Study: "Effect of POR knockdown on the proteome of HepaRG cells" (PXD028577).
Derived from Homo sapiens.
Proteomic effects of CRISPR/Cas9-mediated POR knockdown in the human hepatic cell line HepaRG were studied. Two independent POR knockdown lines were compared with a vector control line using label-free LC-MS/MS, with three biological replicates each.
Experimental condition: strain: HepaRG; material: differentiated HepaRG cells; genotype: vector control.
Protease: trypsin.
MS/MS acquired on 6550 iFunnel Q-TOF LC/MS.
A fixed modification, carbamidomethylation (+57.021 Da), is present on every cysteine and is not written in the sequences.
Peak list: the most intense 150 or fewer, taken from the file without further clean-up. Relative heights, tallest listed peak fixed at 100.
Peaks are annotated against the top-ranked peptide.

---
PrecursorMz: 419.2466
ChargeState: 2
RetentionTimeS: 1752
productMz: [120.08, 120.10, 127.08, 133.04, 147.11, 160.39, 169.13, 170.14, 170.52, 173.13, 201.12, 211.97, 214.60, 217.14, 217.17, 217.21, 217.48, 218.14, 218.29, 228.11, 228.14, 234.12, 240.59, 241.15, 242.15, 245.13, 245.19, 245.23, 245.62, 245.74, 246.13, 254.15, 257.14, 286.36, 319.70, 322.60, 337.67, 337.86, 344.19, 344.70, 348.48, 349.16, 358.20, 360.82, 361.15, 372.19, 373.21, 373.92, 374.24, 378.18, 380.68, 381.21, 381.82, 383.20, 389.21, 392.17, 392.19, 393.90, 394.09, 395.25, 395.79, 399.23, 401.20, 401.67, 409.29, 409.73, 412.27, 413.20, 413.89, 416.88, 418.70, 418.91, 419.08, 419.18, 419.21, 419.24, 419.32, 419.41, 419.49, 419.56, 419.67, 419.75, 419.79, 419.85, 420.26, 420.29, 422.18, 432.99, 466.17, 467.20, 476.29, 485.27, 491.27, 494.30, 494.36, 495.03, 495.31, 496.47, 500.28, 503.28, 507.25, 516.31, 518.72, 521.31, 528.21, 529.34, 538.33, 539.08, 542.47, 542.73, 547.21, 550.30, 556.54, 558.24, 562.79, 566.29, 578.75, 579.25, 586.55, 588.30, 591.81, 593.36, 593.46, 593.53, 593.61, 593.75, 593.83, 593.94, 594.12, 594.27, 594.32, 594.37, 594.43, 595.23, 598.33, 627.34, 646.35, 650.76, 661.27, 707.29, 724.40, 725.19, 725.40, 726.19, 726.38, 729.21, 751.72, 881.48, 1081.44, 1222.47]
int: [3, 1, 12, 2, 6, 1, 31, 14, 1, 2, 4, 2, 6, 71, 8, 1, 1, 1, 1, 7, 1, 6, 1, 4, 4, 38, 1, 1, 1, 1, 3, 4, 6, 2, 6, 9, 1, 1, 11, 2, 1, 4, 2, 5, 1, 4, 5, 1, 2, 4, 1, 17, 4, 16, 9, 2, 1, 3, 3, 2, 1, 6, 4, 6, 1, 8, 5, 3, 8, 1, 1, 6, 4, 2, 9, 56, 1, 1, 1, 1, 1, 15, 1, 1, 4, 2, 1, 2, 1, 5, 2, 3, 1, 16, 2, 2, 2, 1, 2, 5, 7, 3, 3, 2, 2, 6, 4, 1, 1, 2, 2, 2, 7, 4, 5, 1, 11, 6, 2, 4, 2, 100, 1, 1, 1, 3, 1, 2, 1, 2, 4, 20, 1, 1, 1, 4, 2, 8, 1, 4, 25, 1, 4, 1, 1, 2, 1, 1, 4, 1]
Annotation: 120.08 [immonium F], 217.14 [a2], 245.13 [b2], 344.19 [b3], 381.21 [y3], 419.24 [parent^2], 476.29 [y4-H2O], 491.27 [internal MVIF], 494.30 [y4], 593.36 [y5], 724.40 [y6], 725.40 [y6 M+1]
Best candidate: LMVIFSK
Assignment confidence: 0.95
Runners-up: -
Modifications: none; Elemental formula: C40H68N8O9S; Theoretical neutral mass: 836.4830 Da; Error: -5.2 ppm; Bond coverage: 4 of 6; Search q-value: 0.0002